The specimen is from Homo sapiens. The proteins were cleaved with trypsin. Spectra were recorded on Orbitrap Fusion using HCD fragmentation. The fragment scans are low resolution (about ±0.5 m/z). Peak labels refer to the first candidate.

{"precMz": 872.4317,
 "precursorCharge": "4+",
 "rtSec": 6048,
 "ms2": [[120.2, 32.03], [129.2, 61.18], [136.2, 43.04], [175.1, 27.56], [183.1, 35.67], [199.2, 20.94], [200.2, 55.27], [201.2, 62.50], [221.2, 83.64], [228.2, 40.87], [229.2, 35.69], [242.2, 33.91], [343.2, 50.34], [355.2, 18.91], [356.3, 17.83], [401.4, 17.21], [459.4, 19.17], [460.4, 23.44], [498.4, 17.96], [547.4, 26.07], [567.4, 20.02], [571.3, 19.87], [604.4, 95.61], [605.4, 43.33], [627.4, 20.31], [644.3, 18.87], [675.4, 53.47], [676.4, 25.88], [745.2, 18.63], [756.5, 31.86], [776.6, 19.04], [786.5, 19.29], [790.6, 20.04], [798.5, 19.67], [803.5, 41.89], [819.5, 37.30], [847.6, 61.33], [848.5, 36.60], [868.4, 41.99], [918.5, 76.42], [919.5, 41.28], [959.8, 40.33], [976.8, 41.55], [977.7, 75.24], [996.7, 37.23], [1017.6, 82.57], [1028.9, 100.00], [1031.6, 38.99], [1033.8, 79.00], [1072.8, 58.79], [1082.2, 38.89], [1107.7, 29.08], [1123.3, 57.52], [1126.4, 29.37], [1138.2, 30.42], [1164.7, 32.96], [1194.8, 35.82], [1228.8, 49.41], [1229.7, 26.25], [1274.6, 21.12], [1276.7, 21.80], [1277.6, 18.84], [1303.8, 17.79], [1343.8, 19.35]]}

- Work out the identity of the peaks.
  120.2 [Imm-F]; 136.2 [Imm-Y]; 175.1 [y1]; 200.2 [b3 2+]; 228.2 [y2-H2O]; 460.4 [y4]; 498.4 [b4]; 547.4 [y5]; 604.4 [y6]; 605.4 [y6 isotope]; 627.4 [b5]; 644.3 [b11 2+]; 675.4 [y7]; 676.4 [y7 isotope]; 756.5 [b6]; 776.6 [b19 3+]; 786.5 [y8-NH3]; 790.6 [b13 2+]; 803.5 [y8]; 819.5 [b20 3+]; 847.6 [b14 2+]; 918.5 [y9]; 919.5 [y9 isotope]; 1031.6 [y10]; 1033.8 [b17 2+]; 1228.8 [b20 2+]; 1274.6 [y12]

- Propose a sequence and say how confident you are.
  ERIVEEANKAFEYNMQIFNELDQAGSTLAR - 99%

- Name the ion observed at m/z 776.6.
  The signal at m/z 776.6 corresponds to b19 3+, namely the first 19 residues (ERIVEEANKAFEYNMQIFN), charge 3+.

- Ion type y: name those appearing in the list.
  y1, y4, y5, y6, y7, y8, y9, y10 and y12.

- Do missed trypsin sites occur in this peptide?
  The chain stayed uncut after R2 and K9, which makes 2.

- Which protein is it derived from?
  Heme oxygenase 2 (HMOX2, P30519), residues 217 to 246.